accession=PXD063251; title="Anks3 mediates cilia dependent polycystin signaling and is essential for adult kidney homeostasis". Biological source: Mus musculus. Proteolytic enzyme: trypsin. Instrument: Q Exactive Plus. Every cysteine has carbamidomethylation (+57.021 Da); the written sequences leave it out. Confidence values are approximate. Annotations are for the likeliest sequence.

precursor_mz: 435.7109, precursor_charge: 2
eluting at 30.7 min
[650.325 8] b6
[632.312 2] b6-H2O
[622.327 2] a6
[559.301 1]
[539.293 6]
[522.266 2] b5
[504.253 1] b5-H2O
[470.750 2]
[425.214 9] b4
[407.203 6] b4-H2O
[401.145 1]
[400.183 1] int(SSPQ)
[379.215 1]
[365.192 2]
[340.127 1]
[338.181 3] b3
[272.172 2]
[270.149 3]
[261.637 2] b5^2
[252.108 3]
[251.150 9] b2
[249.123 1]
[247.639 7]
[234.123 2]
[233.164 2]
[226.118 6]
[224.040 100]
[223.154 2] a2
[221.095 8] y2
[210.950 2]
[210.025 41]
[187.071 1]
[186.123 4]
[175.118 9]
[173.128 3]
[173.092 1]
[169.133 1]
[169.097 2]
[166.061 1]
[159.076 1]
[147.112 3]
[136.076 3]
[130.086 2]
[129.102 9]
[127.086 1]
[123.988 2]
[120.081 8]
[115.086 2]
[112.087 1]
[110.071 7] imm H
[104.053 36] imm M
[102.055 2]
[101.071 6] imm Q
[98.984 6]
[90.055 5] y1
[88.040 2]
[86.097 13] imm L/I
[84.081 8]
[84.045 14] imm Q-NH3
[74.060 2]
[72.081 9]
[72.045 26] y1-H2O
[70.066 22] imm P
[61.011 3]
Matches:
1. LHSSPQMA 99%
Modifications: none | Calculated mass: 869.4065 Da | Explained intensity: 41% | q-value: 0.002 | Source protein: Scinderin (Scin, Q60604) | Location: 378-385 | Protein's organism: Mus musculus | Observed mass: 869.407 Da | Specificity: one end was not made by the enzyme | Residues whose order the peaks leave open: L1-H2